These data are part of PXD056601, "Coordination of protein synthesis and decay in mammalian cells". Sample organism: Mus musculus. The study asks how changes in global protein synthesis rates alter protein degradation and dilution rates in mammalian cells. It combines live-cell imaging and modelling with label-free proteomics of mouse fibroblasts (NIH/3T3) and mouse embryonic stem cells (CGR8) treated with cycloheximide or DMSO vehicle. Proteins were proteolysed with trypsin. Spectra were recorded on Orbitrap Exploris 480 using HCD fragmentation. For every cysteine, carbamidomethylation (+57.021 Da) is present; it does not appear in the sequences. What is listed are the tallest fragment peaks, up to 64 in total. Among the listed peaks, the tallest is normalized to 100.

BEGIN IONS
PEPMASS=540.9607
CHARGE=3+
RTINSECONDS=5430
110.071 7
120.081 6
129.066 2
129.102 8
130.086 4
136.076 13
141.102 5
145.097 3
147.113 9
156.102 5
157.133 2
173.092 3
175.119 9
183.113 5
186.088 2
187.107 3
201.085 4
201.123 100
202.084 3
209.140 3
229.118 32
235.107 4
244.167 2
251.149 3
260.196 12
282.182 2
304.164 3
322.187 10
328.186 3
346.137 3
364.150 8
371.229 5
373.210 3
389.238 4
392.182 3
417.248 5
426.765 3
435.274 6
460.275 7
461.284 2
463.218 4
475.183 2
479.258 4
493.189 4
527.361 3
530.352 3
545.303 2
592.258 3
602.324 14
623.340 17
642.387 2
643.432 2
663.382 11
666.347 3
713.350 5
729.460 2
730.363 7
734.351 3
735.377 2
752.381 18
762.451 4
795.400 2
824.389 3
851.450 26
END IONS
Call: AIHILDVEQGQLER (99%)
PTMs: none | Theoretical neutral mass: 1619.8631 Da | Share of listed intensity explained: 16% | Protein: WD repeat-containing protein 55 (Wdr55, Q9CX97) | Protein's organism: Mus musculus | Precursor neutral mass: 1619.860 Da | Stretches of unproven order: A1-H3, L5-D6, E8-Q9
Ion assignments:
110.07 imm(H)
157.13 a2
175.12 y1
304.16 y2
322.19 b3
417.25 y3
435.27 b4
545.30 y4
602.32 y5
663.38 b6
762.45 b7
Further peaks fit a co-eluting peptide: DIVEYAELK (2+, m/z 540.28): y1 147.11, b2 229.12, y2 260.20, b3 328.19, y3 389.24, y4 460.28, y5 623.34, y6 752.38, y7 851.45